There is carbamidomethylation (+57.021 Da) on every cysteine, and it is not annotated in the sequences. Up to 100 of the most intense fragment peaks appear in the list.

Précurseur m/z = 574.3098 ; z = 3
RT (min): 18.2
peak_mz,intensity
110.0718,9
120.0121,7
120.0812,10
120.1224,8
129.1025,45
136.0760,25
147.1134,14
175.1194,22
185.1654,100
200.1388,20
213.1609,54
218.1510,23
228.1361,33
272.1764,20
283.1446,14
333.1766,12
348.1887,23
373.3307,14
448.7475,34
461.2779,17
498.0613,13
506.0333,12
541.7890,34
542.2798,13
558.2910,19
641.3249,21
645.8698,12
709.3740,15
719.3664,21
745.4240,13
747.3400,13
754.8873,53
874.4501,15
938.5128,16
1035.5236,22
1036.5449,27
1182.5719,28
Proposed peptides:
* VLAGVVM[+15.9949]TTGTDVKDAK (0.99)
Chemical formula: C73H129N19O26S
Matched intensity: 52%
Precursor neutral mass: 1719.908 Da
Identified fragments: 147.1134 y1+ +K; 218.1510 y2+ +A; 333.1766 y3+ +D; 461.2779 y4+ +K; 1182.5719 y11+; 641.3249 y12++ +V; 719.3664 y14++ +GV; 754.8873 y15++ +A; 213.1609 b2+ +VL; 129.1025 y1-H2O+; 200.1388 y2-H2O+; 185.1654 a2+; 228.1361 int AGV

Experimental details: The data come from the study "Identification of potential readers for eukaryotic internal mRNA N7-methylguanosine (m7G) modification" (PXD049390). The sample is from Homo sapiens. Sample details: strain: HepG2; material: cell lysate; extract: biotinylated RNA probe streptavidin pull-down; fraction: gel band 03. The peptides result from digestion with trypsin. Measurements were performed with Orbitrap Fusion Lumos as the instrument.